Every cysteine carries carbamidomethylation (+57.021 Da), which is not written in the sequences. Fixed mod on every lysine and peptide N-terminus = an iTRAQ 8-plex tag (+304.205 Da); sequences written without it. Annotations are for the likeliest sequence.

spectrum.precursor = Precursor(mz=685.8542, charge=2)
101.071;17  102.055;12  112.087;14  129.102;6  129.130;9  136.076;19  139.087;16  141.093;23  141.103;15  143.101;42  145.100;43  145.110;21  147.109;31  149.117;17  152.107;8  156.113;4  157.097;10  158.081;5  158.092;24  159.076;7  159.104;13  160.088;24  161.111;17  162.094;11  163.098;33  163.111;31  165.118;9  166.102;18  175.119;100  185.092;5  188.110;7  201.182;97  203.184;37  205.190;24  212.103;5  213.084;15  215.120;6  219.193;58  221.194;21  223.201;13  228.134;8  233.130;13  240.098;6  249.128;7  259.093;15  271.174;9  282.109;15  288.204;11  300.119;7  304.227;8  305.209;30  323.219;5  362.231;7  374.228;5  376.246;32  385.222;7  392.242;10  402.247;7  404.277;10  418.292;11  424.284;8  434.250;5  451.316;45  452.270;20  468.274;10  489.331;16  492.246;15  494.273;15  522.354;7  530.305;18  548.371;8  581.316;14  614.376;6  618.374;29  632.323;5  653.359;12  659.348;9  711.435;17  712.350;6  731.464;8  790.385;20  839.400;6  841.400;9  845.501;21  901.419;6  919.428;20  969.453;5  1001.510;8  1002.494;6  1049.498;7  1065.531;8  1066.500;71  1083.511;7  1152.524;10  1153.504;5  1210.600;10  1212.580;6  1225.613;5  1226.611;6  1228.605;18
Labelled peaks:
175.119 y(1)+
288.204 y(2)+
402.247 y(3)+
530.305 y(4)+
659.348 y(5)+
790.385 y(6)+
919.428 y(7)+
581.316 b(2)+
712.350 b(3)+
841.400 b(4)+
969.453 b(5)+
1083.511 b(6)+
158.092 y(1)-NH3+
271.174 y(2)-NH3+
385.222 y(3)-NH3+
901.419 y(7)-H2O+
1066.500 b(6)-NH3+
424.284 a(1)+
101.071 imm Q
102.055 imm E
112.087 imm R-NH3
Best match: FEMEQNLR
Confidence in the match: 99%
Modifications: only the fixed ones
Calculated monoisotopic mass: 1369.6967 Da
Error: -2.1 ppm
Cleavages seen: 7 of 7
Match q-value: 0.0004
Organism: Homo sapiens

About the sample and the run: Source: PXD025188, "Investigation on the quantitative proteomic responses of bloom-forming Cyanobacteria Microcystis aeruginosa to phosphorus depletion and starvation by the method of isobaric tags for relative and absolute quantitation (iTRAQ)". The sample under study is from Microcystis aeruginosa. Sample details: strain: FACHB-905; material: cells; medium: BG-11 with varied phosphorus; time: 7 days; mixed conditions: phosphorus 5.4 mg/L (2 replicates), 0.054 mg/L (3 replicates), 0 mg/L (3 replicates); fraction: SCX fraction 5. Proteins were digested with trypsin. Which instrument and fragmentation? Q Exactive HF and HCD.